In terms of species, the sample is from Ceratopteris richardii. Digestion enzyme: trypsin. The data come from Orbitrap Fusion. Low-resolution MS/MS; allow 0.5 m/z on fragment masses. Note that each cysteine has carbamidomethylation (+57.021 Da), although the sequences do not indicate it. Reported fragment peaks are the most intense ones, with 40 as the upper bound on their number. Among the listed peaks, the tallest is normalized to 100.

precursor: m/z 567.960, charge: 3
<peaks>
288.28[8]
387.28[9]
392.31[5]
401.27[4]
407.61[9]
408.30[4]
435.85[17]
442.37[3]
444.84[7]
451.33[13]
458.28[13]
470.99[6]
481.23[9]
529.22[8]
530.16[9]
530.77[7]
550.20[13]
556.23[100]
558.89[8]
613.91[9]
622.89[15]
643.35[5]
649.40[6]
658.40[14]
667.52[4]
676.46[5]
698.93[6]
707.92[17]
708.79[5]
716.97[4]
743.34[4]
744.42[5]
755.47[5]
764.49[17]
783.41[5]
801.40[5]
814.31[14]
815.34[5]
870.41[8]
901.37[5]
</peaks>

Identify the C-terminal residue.
Arginine, i.e. R.

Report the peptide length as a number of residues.
Residue count: 17.

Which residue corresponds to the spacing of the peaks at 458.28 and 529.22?
That is a gap of 70.94, so it matches alanine (A) (residue mass 71.04).

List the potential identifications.
NHVFTSGASGTNAAVIR (prob. 0.99)

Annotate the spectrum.
288.28 (y2), 387.28 (y3), 401.27 (y8++), 407.61 (b8++), 435.85 (y9-H2O++), 444.84 (y9++), 451.33 (b9++), 458.28 (y4), 481.23 (b4-NH3), 529.22 (y5), 530.16 (b11++ or y16+++), 613.91 (b13-H2O++), 622.89 (b13++), 643.35 (y6), 649.40 (b14-H2O++), 658.40 (b14++), 676.46 (y14++), 698.93 (b15-H2O++), 707.92 (b15++), 743.34 (b7), 744.42 (y7), 755.47 (b16-H2O++), 764.49 (b16++), 783.41 (y8-H2O), 801.40 (y8), 814.31 (b8), 815.34 (b8 isotope), 870.41 (y9-H2O), 901.37 (b9)